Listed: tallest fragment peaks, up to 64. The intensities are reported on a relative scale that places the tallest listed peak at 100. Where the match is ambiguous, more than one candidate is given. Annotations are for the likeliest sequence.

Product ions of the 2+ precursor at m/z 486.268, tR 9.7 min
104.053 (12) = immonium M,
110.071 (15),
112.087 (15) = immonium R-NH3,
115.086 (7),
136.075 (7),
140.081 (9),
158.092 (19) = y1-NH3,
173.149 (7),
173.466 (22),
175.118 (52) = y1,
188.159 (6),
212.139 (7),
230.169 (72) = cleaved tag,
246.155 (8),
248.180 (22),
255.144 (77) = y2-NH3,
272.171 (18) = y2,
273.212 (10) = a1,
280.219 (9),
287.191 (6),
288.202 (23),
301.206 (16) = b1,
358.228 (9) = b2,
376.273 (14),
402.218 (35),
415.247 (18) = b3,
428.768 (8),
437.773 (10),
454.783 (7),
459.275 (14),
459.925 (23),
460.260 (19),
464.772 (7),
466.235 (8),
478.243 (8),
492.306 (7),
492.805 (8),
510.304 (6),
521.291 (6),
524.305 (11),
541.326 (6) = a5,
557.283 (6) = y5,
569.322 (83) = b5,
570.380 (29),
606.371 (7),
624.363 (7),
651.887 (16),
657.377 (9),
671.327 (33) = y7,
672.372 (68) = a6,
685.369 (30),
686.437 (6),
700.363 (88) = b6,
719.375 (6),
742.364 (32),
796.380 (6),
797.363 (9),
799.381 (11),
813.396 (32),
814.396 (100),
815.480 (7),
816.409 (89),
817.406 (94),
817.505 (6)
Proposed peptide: [TMT6plex]-AGGPGMPR - firm, 99%
Modifications: a TMT 6/10/11-plex tag on the N-terminus; Theoretical neutral mass: 970.5221 Da; Matched intensity: 42%; Bonds covered: 6 of 7; Protein: Programmed cell death protein 2 C-terminal domain-containing protein (CTHT_0019110, G0S2Z8); Location: 318-325

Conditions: The sample is from Thermochaetoides thermophila. Experimental condition: strain: CGMCC 3.17990; material: mycelium; medium: CCM medium; time: 3 days growth; temperature: 30, 50 and 55 °C mixed in one TMT set; fraction: 12. enzyme=trypsin. Acquisition: HCD on Q Exactive Plus.